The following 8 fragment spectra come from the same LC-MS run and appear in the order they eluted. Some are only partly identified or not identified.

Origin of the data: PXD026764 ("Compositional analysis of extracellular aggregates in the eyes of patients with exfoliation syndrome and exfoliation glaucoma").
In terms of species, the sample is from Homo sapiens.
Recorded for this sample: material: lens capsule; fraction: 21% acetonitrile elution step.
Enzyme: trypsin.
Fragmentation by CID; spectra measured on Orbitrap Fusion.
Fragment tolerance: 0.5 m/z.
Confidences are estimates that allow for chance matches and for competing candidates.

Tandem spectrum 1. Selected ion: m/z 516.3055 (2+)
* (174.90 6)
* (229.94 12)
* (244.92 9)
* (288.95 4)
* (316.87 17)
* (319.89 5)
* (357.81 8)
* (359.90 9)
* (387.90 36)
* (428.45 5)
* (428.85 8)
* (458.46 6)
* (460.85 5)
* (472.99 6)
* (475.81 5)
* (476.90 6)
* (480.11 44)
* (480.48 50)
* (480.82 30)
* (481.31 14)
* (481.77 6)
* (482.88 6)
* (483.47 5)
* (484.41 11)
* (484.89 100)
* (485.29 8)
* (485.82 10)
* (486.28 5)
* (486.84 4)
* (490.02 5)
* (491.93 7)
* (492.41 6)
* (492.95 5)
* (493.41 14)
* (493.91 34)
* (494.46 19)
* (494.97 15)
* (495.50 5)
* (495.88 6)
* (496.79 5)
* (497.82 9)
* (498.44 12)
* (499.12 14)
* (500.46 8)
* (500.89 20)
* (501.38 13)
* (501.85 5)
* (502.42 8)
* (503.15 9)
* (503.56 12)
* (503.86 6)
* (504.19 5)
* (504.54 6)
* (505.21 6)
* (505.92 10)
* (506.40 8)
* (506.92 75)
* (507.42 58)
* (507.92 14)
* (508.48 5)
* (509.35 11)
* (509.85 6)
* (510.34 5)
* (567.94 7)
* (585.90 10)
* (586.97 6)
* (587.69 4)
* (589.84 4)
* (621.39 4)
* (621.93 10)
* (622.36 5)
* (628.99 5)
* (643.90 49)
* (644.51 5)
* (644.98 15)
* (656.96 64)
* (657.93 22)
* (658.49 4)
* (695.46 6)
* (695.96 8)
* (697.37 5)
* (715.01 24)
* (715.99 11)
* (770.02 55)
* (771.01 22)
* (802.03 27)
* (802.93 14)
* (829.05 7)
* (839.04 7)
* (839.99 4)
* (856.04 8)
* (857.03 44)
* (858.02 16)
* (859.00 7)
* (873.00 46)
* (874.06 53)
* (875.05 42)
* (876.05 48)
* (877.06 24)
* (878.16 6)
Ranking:
#1 [TMT6plex]-SAPTALSR, possible, 55%
Fragment assignments: 174.90 = y1, 643.90 = y6, 715.01 = y7, 316.87 = b1, 387.90 = b2, 484.89 = b3, 585.90 = b4, 656.96 = b5, 770.02 = b6, 857.03 = b7, 428.85 = y4-NH3, 567.94 = b4-H2O, 839.04 = b7-H2O, 359.90 = a2, 628.99 = a5, 357.81 = y3-NH3 or y7++, 506.92 = precursor-H2O++, 657.93 = b5 isotope, 715.99 = y7 isotope, 771.01 = b6 isotope, 839.99 = b7-H2O isotope, 858.02 = b7 isotope

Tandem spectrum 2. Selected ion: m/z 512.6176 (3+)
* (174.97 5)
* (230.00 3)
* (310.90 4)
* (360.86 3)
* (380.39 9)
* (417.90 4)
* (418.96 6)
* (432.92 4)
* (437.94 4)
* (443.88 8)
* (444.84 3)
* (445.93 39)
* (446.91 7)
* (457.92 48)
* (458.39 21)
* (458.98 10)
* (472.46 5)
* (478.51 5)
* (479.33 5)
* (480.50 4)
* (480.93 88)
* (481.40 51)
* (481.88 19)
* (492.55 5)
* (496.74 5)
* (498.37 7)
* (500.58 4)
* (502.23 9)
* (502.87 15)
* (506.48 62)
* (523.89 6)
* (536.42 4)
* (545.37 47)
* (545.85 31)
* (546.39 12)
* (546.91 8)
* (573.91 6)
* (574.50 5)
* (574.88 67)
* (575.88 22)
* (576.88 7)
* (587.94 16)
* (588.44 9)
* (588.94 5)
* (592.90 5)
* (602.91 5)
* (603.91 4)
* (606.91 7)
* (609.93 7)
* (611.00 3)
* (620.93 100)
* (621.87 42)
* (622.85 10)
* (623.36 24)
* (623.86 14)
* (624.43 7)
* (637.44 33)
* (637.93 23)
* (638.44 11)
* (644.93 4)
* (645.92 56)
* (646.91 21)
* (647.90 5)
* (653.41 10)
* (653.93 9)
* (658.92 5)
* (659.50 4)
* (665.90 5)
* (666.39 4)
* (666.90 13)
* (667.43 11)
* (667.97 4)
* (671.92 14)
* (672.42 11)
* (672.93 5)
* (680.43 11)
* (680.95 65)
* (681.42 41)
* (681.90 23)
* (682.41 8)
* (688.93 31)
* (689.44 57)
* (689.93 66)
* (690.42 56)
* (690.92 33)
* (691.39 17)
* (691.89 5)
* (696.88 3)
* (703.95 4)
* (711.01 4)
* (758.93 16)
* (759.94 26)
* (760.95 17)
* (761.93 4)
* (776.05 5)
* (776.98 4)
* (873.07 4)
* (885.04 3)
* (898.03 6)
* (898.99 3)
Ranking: not identified

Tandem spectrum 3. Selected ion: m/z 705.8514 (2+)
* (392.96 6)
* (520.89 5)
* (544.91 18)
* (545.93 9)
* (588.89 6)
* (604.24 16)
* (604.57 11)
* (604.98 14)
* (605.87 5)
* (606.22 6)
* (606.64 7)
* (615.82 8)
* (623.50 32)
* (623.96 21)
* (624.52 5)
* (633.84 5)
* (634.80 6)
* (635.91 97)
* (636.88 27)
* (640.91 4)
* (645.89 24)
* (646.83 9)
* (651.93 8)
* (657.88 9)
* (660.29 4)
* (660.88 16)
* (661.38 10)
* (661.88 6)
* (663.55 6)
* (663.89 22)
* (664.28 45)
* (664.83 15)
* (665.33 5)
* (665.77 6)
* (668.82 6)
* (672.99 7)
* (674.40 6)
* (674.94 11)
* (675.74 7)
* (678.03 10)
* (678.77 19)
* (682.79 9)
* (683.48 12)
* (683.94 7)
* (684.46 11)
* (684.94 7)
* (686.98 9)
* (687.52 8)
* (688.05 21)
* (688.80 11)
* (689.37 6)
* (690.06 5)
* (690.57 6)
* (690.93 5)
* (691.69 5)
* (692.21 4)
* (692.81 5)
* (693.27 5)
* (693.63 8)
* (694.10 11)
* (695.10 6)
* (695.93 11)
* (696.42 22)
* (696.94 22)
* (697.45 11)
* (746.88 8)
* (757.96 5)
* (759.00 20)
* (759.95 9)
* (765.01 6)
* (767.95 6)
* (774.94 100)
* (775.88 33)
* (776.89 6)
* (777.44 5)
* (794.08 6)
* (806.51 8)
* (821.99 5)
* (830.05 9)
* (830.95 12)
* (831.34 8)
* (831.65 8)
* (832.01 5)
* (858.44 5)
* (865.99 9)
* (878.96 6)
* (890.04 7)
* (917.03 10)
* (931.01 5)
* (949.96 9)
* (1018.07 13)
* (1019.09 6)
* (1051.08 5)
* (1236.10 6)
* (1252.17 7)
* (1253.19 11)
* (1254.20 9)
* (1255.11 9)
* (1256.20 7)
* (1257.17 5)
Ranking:
#1 [TMT6plex]-YQDWGATNAR, probable, 95%
Fragment assignments: 588.89 = y6, 774.94 = y7, 890.04 = y8, 1018.07 = y9, 392.96 = b1, 520.89 = b2, 635.91 = b3, 821.99 = b4, 878.96 = b5, 949.96 = b6, 1051.08 = b7, 794.08 = a4, 696.42 = precursor-H2O++, 636.88 = b3 isotope, 775.88 = y7 isotope, 1019.09 = y9 isotope

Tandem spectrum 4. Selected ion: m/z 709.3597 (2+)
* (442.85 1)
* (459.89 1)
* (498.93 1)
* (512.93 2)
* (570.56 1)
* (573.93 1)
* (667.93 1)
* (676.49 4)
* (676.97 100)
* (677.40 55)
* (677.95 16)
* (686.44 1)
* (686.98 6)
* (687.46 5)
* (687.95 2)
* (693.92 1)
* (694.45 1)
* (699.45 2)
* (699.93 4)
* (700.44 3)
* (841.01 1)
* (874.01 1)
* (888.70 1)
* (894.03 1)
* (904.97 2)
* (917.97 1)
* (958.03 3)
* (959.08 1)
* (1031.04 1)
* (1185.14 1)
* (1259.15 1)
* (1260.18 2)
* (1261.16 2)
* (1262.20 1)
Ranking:
#1 [TMT6plex]-GPEGAM[Oxidation]GLPGMR, probable, 90%
Fragment assignments: 904.97 = y9, 512.93 = b3, 958.03 = b8, 699.93 = precursor-H2O++, 959.08 = b8 isotope

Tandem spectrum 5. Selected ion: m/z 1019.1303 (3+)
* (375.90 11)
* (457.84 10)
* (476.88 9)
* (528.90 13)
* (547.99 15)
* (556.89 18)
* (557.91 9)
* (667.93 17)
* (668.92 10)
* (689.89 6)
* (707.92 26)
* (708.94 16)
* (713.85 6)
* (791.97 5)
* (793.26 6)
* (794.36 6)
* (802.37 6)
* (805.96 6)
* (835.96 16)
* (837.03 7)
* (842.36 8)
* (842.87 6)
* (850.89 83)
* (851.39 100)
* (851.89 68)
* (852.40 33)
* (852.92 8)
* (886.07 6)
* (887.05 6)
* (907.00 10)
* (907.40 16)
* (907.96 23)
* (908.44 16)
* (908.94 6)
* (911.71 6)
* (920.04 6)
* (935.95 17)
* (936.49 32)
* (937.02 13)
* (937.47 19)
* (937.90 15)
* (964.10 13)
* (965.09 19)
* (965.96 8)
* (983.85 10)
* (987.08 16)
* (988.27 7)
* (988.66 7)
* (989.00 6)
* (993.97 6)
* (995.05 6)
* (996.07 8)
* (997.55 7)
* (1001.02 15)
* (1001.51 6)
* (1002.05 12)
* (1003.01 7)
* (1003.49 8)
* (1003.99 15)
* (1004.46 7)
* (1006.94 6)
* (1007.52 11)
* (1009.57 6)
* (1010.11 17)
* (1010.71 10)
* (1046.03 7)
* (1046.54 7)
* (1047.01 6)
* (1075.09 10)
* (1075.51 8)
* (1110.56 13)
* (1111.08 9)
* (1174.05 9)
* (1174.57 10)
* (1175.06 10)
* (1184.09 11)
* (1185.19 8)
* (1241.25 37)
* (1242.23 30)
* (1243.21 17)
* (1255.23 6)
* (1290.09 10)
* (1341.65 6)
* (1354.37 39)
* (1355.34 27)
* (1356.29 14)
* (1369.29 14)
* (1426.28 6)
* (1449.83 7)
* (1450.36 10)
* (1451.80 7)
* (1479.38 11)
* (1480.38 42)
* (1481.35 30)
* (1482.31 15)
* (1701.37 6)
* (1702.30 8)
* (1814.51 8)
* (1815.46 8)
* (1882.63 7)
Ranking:
#1 [TMT6plex]-FREEEC[Carbamidomethyl]SC[Carbamidomethyl]VC[Carbamidomethyl]DIGYGGAQC[Carbamidomethyl]ATK[TMT6plex], confident, 99%
Fragment assignments: 375.90 = y1, 476.88 = y2, 547.99 = y3, 707.92 = y4, 835.96 = y5, 907.00 = y6, 964.10 = y7, 1241.25 = y10, 1354.37 = y11, 920.04 = b5, 1426.28 = b9, 1701.37 = b11, 851.39 = b11++, 1814.51 = b12, 907.96 = b12++, 936.49 = b13++, 1046.03 = b15++, 1075.09 = b16++, 1110.56 = b17++, 1174.57 = b18++, 1290.09 = b20++, 708.94 = y4 isotope, 837.03 = y5 isotope, 1242.23 = y10 isotope, 1355.34 = y11 isotope, 1815.46 = b12 isotope

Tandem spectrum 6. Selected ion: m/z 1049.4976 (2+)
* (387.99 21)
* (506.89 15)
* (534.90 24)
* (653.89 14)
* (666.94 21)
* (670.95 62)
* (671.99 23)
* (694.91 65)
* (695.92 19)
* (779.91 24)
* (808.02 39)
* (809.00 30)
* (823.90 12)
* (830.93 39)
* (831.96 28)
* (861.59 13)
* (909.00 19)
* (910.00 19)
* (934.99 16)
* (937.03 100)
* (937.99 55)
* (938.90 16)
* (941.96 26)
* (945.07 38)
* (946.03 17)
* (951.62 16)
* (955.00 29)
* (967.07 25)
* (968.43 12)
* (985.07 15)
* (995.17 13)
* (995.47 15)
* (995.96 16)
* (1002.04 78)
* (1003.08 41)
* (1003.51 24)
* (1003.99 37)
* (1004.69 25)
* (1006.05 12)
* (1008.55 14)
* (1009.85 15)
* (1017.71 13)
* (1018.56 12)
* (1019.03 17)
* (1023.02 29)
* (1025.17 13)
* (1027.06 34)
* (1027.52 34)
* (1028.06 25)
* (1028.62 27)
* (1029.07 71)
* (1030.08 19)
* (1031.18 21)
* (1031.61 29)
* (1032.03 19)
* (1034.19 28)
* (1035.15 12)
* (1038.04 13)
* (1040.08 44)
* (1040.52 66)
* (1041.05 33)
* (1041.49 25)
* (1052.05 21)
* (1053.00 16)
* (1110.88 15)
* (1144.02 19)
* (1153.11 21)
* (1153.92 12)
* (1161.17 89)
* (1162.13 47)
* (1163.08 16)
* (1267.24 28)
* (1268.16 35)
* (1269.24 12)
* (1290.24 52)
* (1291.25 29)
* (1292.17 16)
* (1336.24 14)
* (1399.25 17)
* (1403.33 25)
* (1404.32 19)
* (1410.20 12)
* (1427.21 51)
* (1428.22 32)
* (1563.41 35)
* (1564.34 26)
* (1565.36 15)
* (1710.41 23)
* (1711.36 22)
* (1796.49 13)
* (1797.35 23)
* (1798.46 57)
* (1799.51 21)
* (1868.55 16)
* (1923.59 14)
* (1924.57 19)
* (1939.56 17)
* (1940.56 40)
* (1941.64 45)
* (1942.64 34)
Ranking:
#1 [TMT6plex]-ASFC[Carbamidomethyl]LEDTNC[Carbamidomethyl]PTGLQR, confident, 99%
Fragment assignments: 670.95 = y6, 830.93 = y7, 945.07 = y8, 1161.17 = y10, 1290.24 = y11, 1403.33 = y12, 1563.41 = y13, 1710.41 = y14, 1797.35 = y15, 387.99 = b2, 534.90 = b3, 694.91 = b4, 808.02 = b5, 937.03 = b6, 1052.05 = b7, 1153.11 = b8, 1267.24 = b9, 1427.21 = b10, 1923.59 = b15, 653.89 = y6-NH3, 1034.19 = b7-H2O, 1410.20 = b10-NH3, 506.89 = a3, 666.94 = a4, 909.00 = a6, 1040.52 = precursor-H2O++, 671.99 = y6 isotope, 695.92 = b4 isotope, 937.99 = b6 isotope, 946.03 = y8 isotope, 1035.15 = b7-H2O isotope, 1053.00 = b7 isotope, 1153.92 = b8 isotope, 1162.13 = y10 isotope, 1291.25 = y11 isotope, 1404.32 = y12 isotope, 1428.22 = b10 isotope, 1564.34 = y13 isotope, 1711.36 = y14 isotope, 1924.57 = b15 isotope

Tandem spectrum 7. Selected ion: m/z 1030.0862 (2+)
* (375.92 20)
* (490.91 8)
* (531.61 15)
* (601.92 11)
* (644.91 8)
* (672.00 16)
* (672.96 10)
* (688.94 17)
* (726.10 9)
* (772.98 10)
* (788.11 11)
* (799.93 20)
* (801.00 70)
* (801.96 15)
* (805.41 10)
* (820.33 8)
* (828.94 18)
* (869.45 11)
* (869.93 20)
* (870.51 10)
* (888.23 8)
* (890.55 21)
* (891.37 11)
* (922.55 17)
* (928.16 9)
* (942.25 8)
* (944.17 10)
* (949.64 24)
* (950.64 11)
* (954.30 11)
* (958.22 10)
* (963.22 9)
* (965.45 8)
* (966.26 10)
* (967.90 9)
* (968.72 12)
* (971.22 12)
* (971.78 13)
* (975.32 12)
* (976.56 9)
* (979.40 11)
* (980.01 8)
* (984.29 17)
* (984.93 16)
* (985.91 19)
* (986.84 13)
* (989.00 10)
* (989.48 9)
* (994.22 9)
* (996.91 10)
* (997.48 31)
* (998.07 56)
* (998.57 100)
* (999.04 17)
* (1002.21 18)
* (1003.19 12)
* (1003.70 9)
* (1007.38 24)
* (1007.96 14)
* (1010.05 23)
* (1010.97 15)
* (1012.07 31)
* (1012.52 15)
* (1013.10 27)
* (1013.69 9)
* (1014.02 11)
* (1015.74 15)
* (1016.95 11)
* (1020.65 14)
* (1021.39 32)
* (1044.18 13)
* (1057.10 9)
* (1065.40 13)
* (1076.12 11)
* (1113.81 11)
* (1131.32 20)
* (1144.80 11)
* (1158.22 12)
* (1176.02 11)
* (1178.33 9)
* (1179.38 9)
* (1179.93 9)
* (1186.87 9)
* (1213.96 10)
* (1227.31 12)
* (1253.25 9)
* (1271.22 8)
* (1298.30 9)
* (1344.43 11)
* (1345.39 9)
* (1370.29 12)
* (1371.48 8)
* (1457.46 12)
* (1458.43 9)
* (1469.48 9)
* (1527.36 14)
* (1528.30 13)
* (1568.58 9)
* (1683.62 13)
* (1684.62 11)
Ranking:
#1 [TMT6plex]-NEELNVETLVVVDK[TMT6plex], confident, 99%
Fragment assignments: 375.92 = y1, 490.91 = y2, 688.94 = y4, 788.11 = y5, 1002.21 = y7, 1131.32 = y8, 1344.43 = y10, 1457.46 = y11, 601.92 = b3, 828.94 = b5, 928.16 = b6, 1057.10 = b7, 1158.22 = b8, 1271.22 = b9, 1370.29 = b10, 1469.48 = b11, 1683.62 = b13, 984.29 = y7-H2O, 1253.25 = b9-H2O, 801.00 = a5, 1568.58 = b12 or y12-H2O, 1020.65 = precursor-H2O++, 1003.19 = y7 isotope, 1345.39 = y10 isotope, 1371.48 = b10 isotope, 1458.43 = y11 isotope, 1684.62 = b13 isotope

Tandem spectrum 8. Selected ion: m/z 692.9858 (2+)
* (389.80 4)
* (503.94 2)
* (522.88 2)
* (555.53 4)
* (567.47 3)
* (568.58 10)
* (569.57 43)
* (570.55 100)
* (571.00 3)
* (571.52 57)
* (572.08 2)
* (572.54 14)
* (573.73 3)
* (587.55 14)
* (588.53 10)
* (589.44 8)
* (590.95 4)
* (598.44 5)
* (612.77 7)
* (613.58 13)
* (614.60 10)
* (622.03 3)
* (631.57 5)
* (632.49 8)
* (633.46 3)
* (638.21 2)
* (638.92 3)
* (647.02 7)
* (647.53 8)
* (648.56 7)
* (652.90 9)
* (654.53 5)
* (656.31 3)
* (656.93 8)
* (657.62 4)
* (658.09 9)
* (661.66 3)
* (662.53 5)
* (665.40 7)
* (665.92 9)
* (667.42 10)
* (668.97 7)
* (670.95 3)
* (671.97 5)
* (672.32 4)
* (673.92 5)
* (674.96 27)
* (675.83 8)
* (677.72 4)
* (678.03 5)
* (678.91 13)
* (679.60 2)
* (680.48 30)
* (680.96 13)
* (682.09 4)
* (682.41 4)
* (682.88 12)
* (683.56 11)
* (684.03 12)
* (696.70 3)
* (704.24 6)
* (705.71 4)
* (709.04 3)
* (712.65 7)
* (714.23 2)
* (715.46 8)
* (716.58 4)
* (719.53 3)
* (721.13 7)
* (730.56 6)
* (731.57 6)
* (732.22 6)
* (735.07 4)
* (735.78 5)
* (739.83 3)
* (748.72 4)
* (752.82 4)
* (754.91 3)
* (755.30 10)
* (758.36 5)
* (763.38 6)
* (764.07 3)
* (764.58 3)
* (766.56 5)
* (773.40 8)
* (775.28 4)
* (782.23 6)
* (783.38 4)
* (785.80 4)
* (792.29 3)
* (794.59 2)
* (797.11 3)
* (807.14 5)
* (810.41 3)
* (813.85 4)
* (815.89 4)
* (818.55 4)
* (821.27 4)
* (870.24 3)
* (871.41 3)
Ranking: not identified